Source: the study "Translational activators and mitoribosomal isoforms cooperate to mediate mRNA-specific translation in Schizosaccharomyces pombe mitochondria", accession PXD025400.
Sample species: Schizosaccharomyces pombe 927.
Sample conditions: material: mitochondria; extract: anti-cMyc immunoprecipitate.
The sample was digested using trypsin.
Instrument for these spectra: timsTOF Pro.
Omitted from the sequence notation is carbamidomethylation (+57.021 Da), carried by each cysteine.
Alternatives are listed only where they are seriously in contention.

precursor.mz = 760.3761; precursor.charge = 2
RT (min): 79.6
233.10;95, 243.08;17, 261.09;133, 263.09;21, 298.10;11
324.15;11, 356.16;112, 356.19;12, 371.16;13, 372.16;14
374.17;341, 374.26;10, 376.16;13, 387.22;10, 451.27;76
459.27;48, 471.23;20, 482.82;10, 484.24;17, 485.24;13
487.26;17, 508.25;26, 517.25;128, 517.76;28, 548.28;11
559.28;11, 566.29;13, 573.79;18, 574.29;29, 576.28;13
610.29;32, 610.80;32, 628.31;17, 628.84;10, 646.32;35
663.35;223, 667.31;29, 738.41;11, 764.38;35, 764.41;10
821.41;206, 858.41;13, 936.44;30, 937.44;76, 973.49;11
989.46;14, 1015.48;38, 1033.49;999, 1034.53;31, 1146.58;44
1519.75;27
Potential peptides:
#1 EMLLPDGTPDYLR (99%)
Elemental formula: C67H106N16O22S | Explained intensity: 81% | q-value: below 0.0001 | From protein: Threonine dehydratase, mitochondrial (SPBC1677.03c, O94634) | Protein's organism: Schizosaccharomyces pombe
Marked peaks: a2 233.10, b2-H2O 243.08, b2 261.09, b3-H2O 356.16, int(PDGT) 371.16, b3 374.17, y3 451.27, b4 487.26, y9-H2O^2 508.25, y9^2 517.25, y4-H2O 548.28, y4 566.29, y10^2 573.79, y5-NH3 646.32, y5 663.35, y6 764.38, y7 821.41, y8 936.44, y9-H2O 1015.48, y9 1033.49, y10 1146.58